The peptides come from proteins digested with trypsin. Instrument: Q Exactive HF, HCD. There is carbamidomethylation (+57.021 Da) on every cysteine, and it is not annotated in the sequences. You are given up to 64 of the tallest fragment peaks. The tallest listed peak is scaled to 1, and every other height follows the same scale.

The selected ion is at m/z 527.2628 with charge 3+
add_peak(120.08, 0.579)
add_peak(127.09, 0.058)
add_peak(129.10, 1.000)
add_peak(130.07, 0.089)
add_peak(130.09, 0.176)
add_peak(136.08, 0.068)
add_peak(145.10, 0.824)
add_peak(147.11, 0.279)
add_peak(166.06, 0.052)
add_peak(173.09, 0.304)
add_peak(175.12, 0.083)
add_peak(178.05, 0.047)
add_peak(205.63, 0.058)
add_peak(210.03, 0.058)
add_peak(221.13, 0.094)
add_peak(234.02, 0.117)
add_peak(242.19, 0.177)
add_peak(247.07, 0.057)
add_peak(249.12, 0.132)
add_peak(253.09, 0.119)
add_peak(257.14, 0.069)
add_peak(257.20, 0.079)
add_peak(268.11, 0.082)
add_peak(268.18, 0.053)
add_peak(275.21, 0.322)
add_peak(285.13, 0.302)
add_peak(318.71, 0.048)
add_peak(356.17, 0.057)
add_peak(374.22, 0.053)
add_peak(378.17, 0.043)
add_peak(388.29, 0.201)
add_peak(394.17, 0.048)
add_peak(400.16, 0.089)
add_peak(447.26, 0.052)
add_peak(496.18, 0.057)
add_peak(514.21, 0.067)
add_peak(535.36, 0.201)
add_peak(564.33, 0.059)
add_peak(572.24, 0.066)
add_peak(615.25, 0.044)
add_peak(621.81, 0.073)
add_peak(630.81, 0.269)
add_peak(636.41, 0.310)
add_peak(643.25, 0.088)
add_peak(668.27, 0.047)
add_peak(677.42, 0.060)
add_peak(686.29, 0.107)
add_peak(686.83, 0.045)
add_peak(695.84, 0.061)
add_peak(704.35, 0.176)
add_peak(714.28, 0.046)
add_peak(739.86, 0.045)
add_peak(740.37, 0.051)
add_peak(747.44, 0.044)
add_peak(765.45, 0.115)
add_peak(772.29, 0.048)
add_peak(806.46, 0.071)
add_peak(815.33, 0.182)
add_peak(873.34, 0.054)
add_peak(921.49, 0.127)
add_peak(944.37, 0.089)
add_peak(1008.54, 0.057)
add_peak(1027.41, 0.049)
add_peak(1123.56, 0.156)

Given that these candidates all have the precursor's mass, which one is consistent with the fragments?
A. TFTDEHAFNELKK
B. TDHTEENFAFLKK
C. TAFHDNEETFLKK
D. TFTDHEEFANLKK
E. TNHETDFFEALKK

C, that is, TAFHDNEETFLKK. Match counts for b and y ions: 5 for A, 6 for B, 18 for C, 5 for D and 4 for E.

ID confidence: 99%
Annotation: Imm-F at 120.08, y1-H2O at 129.10, y1-NH3 at 130.09, a2 at 145.10, y1 at 147.11, b2 at 173.09, internal TF-CO at 221.13, internal LK at 242.19, internal TF at 249.12, internal HD at 253.09, internal FH-CO at 257.14, y2-H2O at 257.20, y4²⁺ at 268.18, y2 at 275.21, internal FH at 285.13, y5²⁺ at 318.71, internal AFH at 356.17, y6-H2O²⁺ at 374.22, internal ETF at 378.17, y3 at 388.29, internal FHD at 400.16, internal HDNE at 496.18, b9-H2O²⁺ at 514.21, y4 at 535.36, b5 at 572.24, y10-H2O²⁺ at 621.81, y10²⁺ at 630.81, y5 at 636.41, b6-H2O at 668.27, b6 at 686.29, y11-NH3²⁺ at 695.84, y11²⁺ at 704.35, y12²⁺ at 739.86, y12²⁺ isotope at 740.37, y6-H2O at 747.44, y6 at 765.45, b7 at 815.33, b8 at 944.37, y8 at 1008.54, b9-H2O at 1027.41, y9 at 1123.56